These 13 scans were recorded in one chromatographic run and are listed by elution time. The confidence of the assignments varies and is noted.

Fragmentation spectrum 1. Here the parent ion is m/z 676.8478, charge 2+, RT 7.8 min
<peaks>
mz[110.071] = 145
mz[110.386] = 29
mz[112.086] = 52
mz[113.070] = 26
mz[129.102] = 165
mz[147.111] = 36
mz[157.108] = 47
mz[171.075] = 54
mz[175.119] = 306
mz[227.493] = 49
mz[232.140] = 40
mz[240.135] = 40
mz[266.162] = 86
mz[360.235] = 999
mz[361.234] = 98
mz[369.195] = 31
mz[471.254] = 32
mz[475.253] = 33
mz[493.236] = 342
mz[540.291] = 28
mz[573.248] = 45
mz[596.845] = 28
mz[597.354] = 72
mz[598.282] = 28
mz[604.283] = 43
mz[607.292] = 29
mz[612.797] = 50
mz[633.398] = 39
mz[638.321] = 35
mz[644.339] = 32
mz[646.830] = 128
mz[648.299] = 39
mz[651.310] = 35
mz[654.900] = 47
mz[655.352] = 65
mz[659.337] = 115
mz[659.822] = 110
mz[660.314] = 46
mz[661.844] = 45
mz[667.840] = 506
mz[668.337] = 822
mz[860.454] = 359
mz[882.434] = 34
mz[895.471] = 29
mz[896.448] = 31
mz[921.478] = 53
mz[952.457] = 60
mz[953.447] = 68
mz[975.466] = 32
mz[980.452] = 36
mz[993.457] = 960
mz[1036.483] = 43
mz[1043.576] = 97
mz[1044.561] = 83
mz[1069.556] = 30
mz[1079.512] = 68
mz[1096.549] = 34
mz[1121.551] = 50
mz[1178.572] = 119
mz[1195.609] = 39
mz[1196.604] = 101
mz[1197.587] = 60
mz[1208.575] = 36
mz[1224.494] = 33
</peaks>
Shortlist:
- KQVDSLANDKGR, carrying a sodium ion in place of a proton (+21.982 Da) at an undetermined site (90%)
Protein's organism: Bos taurus | Precursor neutral mass: 1351.681 Da
Peaks accounted for: 112.086 imm R-NH3 | 157.108 y1-H2O | 175.119 y1 | 232.140 y2 | 240.135 b2-NH3 | 360.235 y3 | 493.236 b4 | 604.283 y11-NH3^2 | 612.797 y11^2 | 667.840 precursor-H2O^2 | 668.337 precursor-NH3^2 | 860.454 y8 | 993.457 b9 | 1079.512 y10-NH3 | 1121.551 b10 | 1178.572 b11

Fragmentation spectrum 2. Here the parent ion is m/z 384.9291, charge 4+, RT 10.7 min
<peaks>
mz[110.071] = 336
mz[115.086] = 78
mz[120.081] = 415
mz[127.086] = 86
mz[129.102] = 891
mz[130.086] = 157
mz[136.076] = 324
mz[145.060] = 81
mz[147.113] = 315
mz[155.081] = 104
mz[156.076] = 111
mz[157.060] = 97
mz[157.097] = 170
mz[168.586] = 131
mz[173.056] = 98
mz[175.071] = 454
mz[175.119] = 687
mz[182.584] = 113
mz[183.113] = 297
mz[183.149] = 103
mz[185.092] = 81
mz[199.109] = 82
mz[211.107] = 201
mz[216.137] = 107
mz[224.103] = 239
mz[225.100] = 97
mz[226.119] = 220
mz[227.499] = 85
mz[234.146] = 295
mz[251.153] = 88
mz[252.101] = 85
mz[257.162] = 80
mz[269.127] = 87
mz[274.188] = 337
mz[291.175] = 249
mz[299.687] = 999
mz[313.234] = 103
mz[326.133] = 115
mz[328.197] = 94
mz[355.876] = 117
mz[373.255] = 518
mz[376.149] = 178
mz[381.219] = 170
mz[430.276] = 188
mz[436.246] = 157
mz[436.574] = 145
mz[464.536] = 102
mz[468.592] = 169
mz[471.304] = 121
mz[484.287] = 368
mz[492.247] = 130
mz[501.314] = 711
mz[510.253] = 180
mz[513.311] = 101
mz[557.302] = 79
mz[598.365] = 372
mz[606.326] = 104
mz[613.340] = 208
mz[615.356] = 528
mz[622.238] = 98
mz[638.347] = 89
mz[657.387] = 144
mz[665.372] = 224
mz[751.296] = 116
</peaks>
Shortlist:
- KN(+0.98)HEEEMKEFSK (60%)
- something unlisted (40%)
Precursor neutral mass: 1535.687 Da
Peaks accounted for: 110.071 imm H | 120.081 imm F | 129.102 y1-H2O | 130.086 y1-NH3 | 147.113 y1 | 182.584 b3-NH3^2 | 216.137 a2 | 226.119 b2-H2O | 234.146 y2 | 376.149 b6-NH3^2 | 381.219 y3 | 492.247 y4-H2O | 510.253 y4 | 622.238 b5-NH3 | 638.347 y5 | 751.296 b6-NH3

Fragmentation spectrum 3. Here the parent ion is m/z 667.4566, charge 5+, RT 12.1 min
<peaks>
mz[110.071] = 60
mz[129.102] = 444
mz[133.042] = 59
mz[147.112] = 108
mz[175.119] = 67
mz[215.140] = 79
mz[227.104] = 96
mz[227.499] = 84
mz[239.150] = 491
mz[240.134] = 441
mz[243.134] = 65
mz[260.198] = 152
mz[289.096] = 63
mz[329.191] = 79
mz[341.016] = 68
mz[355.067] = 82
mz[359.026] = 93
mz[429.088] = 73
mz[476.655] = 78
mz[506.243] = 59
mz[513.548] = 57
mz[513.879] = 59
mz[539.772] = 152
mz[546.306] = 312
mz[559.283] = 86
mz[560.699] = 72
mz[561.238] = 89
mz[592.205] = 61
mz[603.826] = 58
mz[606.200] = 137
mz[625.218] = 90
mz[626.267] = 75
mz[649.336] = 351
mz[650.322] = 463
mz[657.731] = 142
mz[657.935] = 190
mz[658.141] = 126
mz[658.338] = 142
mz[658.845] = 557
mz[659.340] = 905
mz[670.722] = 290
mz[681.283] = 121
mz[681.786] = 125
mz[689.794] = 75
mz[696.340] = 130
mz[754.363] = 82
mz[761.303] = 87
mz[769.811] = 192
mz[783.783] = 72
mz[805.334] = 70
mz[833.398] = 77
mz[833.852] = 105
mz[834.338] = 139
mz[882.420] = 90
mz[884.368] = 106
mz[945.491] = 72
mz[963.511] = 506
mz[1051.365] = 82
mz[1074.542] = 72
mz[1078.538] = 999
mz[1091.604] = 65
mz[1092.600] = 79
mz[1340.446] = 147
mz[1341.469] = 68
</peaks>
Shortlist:
- C(+39.99)SC(+57.02)HGHTEVC(+57.02)EPETGAC(+57.02)QEC(+57.02)QHHTEGPR (65%)
- something unlisted (35%)
Precursor neutral mass: 3332.247 Da
Peaks accounted for: 110.071 imm H | 133.042 imm C(cam) | 175.119 y1 | 289.096 internal GAC(+57.02) | 329.191 y3 | 476.655 b8^2 | 513.548 y12^3 | 513.879 y12^3 13C | 559.283 y5 | 561.238 y9^2 | 606.200 b10^2 | 670.722 b11^2 | 681.283 y11-NH3^2 | 681.786 y11-NH3^2 13C | 689.794 y11^2 | 696.340 y6 | 761.303 y12-NH3^2 | 769.811 y12^2 | 783.783 b13^2 | 805.334 y13^2 | 833.398 y7 | 833.852 y14^2 | 884.368 y15^2 | 1051.365 b9 | 1340.446 b11

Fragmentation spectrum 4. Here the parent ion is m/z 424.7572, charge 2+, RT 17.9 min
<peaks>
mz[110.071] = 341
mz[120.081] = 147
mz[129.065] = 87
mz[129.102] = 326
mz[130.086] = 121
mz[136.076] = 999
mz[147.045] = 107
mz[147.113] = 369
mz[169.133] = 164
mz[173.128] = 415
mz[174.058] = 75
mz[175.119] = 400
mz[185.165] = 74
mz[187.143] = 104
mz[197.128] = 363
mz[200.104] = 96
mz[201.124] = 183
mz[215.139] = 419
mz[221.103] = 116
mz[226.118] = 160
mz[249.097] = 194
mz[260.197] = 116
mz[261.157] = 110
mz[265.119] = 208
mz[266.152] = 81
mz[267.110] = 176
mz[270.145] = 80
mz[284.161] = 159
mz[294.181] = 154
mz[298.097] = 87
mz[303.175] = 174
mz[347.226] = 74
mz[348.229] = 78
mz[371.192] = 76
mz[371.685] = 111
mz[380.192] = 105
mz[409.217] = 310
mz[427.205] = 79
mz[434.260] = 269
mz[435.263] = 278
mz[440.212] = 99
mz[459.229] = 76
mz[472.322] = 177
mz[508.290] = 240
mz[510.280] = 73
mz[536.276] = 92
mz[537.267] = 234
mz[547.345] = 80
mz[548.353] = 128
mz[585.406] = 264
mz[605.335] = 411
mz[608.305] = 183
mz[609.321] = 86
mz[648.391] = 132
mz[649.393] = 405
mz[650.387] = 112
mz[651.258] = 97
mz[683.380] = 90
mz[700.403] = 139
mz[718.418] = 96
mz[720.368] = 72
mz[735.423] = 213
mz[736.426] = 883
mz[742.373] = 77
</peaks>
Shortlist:
- LSTISSLK (99%)
Calculated mass: 847.5015 Da | Protein's organism: Bos taurus | Precursor neutral mass: 847.500 Da
Peaks accounted for: 129.102 y1-H2O | 130.086 y1-NH3 | 147.113 y1 | 173.128 a2 | 201.124 b2 | 260.197 y2 | 284.161 b3-H2O | 347.226 y3 | 434.260 y4 | 547.345 y5 | 648.391 y6 | 735.423 y7

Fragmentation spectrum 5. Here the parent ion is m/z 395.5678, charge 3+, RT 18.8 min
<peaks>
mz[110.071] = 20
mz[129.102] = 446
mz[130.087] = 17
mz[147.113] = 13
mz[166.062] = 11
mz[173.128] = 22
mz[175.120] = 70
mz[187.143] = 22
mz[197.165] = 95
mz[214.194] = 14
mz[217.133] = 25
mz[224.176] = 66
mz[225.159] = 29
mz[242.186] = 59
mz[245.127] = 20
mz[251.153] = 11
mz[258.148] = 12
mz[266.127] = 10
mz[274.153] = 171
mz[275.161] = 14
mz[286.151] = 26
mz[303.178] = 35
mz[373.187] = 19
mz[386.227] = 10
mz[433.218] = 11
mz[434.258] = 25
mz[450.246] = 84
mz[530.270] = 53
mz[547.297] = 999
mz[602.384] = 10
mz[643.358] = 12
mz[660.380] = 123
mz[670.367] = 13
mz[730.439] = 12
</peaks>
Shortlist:
- TTIHQLTLQK isolated at M+2 (85%)
- something unlisted (15%)
Calculated mass: 1181.6768 Da | Protein's organism: Bos taurus | Precursor neutral mass: 1183.682 Da (M+2 peak)
Peaks accounted for: 110.071 imm H | 129.102 y1-H2O | 130.087 y1-NH3 | 147.113 y1 | 258.148 y2-NH3 | 434.258 y7^2 | 602.384 y5 | 730.439 y6

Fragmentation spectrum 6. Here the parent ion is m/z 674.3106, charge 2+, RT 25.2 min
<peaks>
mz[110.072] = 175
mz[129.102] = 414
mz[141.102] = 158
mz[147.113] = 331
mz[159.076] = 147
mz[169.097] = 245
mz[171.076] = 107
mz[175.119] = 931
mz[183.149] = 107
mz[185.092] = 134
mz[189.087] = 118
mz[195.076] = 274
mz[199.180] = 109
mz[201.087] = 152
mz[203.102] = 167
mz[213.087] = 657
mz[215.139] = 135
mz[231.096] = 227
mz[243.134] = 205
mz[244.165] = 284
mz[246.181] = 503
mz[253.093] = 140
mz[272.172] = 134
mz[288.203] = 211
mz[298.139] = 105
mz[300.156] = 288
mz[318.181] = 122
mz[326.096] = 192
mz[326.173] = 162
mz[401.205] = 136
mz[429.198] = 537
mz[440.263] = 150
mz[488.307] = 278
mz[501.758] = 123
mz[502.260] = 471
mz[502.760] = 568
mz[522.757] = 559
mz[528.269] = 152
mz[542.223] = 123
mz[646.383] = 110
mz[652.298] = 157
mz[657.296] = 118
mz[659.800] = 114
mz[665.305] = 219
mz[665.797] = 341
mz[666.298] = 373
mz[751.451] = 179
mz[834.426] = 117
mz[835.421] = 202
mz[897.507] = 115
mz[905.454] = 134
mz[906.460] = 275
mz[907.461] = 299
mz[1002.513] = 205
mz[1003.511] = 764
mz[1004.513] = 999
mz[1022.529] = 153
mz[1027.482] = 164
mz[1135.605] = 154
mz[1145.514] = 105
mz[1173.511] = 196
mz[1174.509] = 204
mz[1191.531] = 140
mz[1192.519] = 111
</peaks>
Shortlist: none found
Precursor neutral mass: 1346.607 Da

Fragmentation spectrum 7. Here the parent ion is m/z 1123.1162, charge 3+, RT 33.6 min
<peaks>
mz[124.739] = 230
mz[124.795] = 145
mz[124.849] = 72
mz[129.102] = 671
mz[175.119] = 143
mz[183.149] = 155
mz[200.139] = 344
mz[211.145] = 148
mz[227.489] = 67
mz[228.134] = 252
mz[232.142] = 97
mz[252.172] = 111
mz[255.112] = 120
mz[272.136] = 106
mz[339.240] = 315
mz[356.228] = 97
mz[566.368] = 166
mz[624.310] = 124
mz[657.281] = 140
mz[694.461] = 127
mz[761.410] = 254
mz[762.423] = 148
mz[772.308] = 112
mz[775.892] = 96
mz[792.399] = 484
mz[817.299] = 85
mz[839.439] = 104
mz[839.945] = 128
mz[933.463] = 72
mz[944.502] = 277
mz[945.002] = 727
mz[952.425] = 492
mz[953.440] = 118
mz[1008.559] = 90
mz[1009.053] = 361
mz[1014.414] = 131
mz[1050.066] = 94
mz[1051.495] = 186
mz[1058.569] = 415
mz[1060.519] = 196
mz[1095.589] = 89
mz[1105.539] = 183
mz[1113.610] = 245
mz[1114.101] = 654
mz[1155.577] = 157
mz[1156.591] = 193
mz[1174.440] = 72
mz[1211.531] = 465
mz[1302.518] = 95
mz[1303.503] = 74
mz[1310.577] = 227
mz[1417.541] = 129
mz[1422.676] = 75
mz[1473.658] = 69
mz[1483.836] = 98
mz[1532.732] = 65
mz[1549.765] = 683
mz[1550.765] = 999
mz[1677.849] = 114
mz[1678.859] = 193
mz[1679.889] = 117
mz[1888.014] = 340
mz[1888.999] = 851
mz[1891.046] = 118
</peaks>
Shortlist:
- DRPC(+57.02)QN(+0.98)GGQC(+57.02)QDSESSSYVC(+57.02)VC(+57.02)PAGFTGSR (98%)
Calculated mass: 3366.3394 Da | Protein's organism: Bos taurus | Precursor neutral mass: 3366.327 Da
Peaks accounted for: 175.119 y1 | 255.112 b2-NH3 | 272.136 b2 | 624.310 y6 | 657.281 b5 | 772.308 b6 | 792.399 y8 | 817.299 b14^2 | 952.425 y9 | 1014.414 b9 | 1051.495 y10 | 1174.440 b10 | 1211.531 y11 | 1302.518 b11 | 1310.577 y12 | 1417.541 b12 | 1473.658 y13

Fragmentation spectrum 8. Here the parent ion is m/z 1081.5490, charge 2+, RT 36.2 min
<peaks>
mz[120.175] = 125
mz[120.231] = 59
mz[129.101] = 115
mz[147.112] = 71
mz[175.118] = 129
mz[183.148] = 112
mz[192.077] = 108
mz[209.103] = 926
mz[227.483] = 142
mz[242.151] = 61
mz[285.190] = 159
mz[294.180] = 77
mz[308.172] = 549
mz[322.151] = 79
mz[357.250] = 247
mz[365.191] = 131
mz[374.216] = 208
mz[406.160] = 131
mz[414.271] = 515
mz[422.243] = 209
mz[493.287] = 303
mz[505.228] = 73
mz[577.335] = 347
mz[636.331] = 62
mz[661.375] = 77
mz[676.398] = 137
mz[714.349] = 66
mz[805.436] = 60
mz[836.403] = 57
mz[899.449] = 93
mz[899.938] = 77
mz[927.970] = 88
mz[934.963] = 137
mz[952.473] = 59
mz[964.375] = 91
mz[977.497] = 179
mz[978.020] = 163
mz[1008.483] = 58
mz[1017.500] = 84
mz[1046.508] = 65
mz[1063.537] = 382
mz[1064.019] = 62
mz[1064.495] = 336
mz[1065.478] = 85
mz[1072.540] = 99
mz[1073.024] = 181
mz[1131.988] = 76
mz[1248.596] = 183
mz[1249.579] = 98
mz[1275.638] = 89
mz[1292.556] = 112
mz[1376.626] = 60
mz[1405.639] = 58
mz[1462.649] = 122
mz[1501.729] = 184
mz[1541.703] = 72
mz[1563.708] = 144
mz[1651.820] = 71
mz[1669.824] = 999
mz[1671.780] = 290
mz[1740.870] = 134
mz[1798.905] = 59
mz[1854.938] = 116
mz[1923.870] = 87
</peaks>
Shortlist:
- AHVGKPAPEFQATAVVDGAFK with a sodium ion in place of a proton (+21.982 Da) (unlocalised) (90%)
Protein's organism: Bos taurus | Precursor neutral mass: 2161.083 Da
Peaks accounted for: 129.101 y1-H2O | 147.112 y1 | 209.103 b2 | 285.190 internal VGK | 294.180 y2 | 308.172 b3 | 365.191 b4 | 422.243 y4 | 493.287 b5 | 636.331 y6 | 661.375 b7 | 714.349 b14^2 | 899.449 b18^2 | 927.970 y18^2 | 934.963 b19^2 | 977.497 y19^2 | 1008.483 b20^2 | 1072.540 precursor-H2O^2 | 1073.024 precursor-NH3^2 | 1501.729 y14 | 1651.820 y16-H2O | 1669.824 y16 | 1740.870 b17 | 1854.938 y18

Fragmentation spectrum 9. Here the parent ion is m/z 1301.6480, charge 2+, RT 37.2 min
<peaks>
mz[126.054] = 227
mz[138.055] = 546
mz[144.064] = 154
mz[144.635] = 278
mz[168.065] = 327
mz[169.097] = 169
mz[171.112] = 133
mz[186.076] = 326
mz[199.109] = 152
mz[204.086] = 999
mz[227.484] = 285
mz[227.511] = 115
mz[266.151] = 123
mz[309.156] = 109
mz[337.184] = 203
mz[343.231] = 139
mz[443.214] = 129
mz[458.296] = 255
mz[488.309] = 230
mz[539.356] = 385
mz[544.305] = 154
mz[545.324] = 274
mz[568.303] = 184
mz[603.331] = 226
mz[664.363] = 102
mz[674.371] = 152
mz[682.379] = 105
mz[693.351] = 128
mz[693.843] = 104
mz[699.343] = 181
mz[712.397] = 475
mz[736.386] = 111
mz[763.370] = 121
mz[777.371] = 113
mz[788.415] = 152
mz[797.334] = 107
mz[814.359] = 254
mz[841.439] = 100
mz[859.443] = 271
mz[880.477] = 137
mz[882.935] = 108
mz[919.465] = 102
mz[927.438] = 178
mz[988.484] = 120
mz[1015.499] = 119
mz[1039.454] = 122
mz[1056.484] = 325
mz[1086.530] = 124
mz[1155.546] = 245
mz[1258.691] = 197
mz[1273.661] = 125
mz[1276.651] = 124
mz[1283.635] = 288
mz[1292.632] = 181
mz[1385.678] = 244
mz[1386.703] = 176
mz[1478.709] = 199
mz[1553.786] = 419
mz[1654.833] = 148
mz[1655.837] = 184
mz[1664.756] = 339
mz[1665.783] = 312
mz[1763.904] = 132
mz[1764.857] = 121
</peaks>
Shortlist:
- TASSYQSLVWSDHSQELHSPTLK isolated at M+1 (80%)
- something unlisted (20%)
Precursor neutral mass: 2601.281 Da (M+1 peak)
Peaks accounted for: 343.231 y3-H2O | 458.296 y4 | 545.324 y5 | 664.363 y6-H2O | 682.379 y6 | 1276.651 y11 | 1478.709 y13

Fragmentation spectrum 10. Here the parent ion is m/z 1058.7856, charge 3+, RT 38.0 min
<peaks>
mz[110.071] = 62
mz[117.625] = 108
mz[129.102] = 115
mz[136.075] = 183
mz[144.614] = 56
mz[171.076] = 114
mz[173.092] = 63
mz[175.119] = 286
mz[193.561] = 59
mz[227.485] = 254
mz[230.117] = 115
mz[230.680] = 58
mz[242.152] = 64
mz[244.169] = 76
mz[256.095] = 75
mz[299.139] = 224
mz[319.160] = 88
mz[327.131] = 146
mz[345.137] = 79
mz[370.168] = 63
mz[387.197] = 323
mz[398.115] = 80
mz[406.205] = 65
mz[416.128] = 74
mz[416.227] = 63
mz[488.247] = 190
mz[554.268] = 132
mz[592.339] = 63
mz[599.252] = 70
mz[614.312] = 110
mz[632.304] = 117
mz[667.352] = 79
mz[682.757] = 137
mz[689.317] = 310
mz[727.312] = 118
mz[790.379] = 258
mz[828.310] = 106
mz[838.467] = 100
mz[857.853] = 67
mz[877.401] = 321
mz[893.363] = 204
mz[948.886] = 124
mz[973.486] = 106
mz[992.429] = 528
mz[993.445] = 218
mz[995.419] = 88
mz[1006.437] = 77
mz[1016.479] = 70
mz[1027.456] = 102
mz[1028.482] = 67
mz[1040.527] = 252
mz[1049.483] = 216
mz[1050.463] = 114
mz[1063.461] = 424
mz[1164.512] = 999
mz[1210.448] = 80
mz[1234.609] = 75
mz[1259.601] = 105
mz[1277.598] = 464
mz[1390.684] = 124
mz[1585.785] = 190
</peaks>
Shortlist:
- YYSGQQC(+57.02)C(+57.02)YTADGTQLLTADSTGGSTPDR isolated at M+1 (99%)
Calculated mass: 3172.3350 Da | Protein's organism: Bos taurus | Precursor neutral mass: 3173.335 Da (M+1 peak)
Peaks accounted for: 136.075 imm Y | 173.092 internal TA | 175.119 y1 | 242.152 internal QL | 299.139 a2 | 327.131 b2 | 370.168 y3-NH3 | 387.197 y3 | 488.247 y4 | 599.252 b5 | 632.304 y6 | 689.317 y7 | 727.312 b6 | 790.379 y8 | 877.401 y9 | 992.429 y10 | 1063.461 y11 | 1164.512 y12 | 1210.448 b9 | 1259.601 y13-H2O | 1277.598 y13 | 1390.684 y14

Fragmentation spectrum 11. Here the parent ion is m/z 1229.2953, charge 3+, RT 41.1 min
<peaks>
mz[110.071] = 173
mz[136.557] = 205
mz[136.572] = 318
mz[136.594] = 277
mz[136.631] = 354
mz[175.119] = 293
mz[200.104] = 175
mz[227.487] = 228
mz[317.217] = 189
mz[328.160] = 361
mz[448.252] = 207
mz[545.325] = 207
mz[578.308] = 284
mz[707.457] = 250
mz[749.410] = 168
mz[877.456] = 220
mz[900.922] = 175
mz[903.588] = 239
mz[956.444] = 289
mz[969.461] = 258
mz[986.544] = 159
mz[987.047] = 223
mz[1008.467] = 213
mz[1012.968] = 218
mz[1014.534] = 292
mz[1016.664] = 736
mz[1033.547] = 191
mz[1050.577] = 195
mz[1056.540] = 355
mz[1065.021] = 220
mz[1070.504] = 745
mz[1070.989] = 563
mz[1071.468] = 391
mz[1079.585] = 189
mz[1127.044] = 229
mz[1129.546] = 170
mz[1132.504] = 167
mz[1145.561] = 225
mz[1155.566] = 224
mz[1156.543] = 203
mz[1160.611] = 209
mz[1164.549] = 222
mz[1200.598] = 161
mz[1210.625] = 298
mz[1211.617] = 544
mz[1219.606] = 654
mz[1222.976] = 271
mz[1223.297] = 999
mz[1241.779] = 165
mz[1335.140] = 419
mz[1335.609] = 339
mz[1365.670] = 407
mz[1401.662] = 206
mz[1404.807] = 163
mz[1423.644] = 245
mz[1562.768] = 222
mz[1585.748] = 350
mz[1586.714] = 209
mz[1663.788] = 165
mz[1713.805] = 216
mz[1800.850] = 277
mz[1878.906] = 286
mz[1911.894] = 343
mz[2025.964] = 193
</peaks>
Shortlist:
- RPGIIVAPVLPGAYQQSHSQGYGYMHQTSLSSVR isolated at M+1 (85%)
- something unlisted (15%)
Calculated mass: 3683.8631 Da | Protein's organism: Bos taurus | Precursor neutral mass: 3684.864 Da (M+1 peak)
Peaks accounted for: 110.071 imm H | 175.119 y1 | 448.252 y4 | 707.457 b7 | 749.410 y7 | 900.922 y16^2 | 903.588 b9 | 969.461 y17^2 | 986.544 b19^2 | 987.047 b19^2 13C | 1012.968 y18^2 | 1014.534 y9 | 1016.664 b10 | 1050.577 b20^2 | 1132.504 y20-NH3^2 | 1145.561 y10 | 1160.611 b22^2 | 1222.976 precursor-H2O^3 | 1223.297 precursor-NH3^3 | 1241.779 b13 | 1365.670 y12 | 1562.768 b29^2 | 1585.748 y14 | 1713.805 y15 | 1800.850 y16

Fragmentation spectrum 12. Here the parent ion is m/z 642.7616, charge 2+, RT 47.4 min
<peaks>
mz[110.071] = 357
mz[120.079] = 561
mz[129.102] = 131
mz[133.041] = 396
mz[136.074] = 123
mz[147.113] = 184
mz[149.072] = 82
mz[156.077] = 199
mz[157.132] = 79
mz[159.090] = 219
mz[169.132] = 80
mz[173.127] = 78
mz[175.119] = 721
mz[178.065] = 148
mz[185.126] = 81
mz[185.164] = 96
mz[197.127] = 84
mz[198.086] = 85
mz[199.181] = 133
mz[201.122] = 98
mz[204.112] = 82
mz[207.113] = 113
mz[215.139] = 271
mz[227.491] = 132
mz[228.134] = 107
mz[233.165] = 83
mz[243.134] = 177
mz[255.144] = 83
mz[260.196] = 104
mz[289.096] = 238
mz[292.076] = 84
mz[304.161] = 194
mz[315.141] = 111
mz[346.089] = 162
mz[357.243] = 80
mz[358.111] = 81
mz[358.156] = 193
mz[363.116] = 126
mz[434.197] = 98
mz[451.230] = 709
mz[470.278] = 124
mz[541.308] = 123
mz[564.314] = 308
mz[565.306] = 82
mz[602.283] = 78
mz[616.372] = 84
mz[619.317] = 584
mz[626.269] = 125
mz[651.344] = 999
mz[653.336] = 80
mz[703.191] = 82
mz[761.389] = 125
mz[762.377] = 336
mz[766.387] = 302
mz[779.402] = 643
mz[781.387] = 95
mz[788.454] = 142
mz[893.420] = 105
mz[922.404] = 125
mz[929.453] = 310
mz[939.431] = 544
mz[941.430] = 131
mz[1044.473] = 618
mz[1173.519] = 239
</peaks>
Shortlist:
- C(+39.99)AMC(+57.02)QSIFER (70%)
- something unlisted (30%)
Precursor neutral mass: 1283.509 Da
Peaks accounted for: 120.079 imm F | 173.127 internal SI-CO | 175.119 y1 | 201.122 internal SI | 289.096 internal C(+57.02)Q | 292.076 internal MC(+57.02) | 304.161 y2 | 346.089 b3 | 363.116 internal AMC(+57.02) | 451.230 y3 | 564.314 y4 | 651.344 y5 | 761.389 y6-H2O | 762.377 y6-NH3 | 779.402 y6 | 922.404 y7-NH3 | 939.431 y7

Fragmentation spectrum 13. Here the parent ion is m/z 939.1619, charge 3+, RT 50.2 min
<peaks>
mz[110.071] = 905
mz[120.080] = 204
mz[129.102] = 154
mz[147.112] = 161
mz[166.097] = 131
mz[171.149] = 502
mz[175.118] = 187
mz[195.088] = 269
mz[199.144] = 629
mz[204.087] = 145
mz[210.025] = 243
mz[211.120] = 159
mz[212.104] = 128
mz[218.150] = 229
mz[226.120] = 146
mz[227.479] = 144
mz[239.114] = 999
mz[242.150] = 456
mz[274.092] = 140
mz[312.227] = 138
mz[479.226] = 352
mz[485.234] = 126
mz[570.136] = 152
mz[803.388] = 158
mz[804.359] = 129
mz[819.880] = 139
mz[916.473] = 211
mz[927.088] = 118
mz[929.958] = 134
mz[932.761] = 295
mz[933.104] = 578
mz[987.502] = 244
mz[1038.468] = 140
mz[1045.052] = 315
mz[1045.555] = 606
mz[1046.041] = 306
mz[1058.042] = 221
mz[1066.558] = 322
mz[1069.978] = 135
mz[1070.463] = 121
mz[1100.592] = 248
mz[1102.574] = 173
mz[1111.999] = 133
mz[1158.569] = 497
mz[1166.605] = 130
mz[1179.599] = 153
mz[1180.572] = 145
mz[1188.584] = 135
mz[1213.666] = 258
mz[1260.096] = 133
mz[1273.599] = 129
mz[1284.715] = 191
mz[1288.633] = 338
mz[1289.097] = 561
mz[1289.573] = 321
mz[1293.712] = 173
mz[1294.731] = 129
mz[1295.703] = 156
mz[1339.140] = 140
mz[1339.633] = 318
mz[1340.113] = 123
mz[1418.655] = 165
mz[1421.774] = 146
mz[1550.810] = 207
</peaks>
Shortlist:
- VVLQQDPQ(+0.98)QAREHALLALQLEEER isolated at M+1 (45%)
- VVLQQDPQQ(+0.98)AREHALLALQLEEER isolated at M+1 (40%)
- something unlisted (15%)
Protein's organism: Bos taurus | Precursor neutral mass: 2814.464 Da (M+1 peak)
Peaks accounted for under the best match: 110.071 imm H | 171.149 a2 | 175.118 y1 | 199.144 b2 | 312.227 b3 | 485.234 internal LQQD | 803.388 y6 | 916.473 y7 | 987.502 y8 | 1058.042 y18-NH3^2 | 1066.558 y18^2 | 1100.592 y9 | 1179.599 y20-NH3^2 | 1213.666 y10 | 1284.715 y11 | 1421.774 y12 | 1550.810 y13

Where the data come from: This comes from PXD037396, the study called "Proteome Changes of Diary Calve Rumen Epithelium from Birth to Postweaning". Species of origin: Bos taurus. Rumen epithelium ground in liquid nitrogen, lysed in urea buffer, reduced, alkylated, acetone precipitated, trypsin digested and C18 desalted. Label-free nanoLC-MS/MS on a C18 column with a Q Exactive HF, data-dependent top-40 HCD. Conditions of this sample: strain: Holstein; material: rumen epithelium. The peptides come from proteins digested with trypsin. These are HCD spectra acquired on Q Exactive HF.